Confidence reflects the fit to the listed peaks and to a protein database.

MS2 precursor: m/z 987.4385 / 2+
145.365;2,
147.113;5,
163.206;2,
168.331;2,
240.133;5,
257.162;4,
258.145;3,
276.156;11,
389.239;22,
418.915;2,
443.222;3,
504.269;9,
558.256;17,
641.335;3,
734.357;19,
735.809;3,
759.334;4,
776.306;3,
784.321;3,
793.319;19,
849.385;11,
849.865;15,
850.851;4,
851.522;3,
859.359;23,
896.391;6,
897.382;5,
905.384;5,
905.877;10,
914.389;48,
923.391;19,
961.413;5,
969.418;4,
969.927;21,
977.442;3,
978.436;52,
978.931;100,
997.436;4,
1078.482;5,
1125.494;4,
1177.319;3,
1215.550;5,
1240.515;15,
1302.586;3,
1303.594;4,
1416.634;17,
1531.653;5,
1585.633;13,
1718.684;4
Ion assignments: 147.113: y1, 276.156: y2, 389.239: y3, 504.269: y4, 734.357: y6, 849.385: y7, 977.442: y8, 1078.482: y9, 1215.550: y10, 1302.586: y11, 1416.634: y12, 1531.653: y13, 859.359: y15++, 923.391: y16++, 257.162: b2, 443.222: b4, 558.256: b5, 759.334: b7, 896.391: b8, 997.436: b9, 1125.494: b10, 1240.515: b11, 735.809: b13++, 1585.633: b14, 793.319: b14++, 849.865: b15++, 914.389: b16++, 258.145: y2-H2O, 850.851: y15-NH3++, 240.133: b2-NH3, 784.321: b14-H2O++, 905.384: b16-H2O++, 905.877: b16-NH3++, 978.436: prec-H2O++, 978.931: prec-NH3++, 1303.594: y11 13C
Top hit: KQGEDNSHTQDTEDLEK [99%]
Chemical formula: C78H124N24O36
Mass error: +0.7 ppm
Share of listed intensity explained: 89%
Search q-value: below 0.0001
Organism: Mus musculus
Neutral mass: 1972.862 Da
Order not fixed by the main ion series: G3-E4, T12-E13

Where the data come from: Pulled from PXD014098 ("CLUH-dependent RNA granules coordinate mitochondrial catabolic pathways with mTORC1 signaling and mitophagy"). In terms of species, the sample is from Mus musculus. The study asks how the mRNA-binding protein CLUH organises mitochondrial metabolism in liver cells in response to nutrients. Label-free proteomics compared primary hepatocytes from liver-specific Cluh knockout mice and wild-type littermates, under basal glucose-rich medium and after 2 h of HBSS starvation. Proteins extracted in 4% SDS, acetone precipitated, reduced/alkylated, LysC/trypsin digested, SDB-RPS StageTip desalted; Easy nLC 1000 with 50 cm C18 column, 240 min gradient, Q Exactive Plus DDA top10 HCD; MaxQuant LFQ. Conditions of this sample: material: primary hepatocytes; genotype: liver-specific Cluh knockout. The digest was prepared with trypsin. Fragmented using HCD.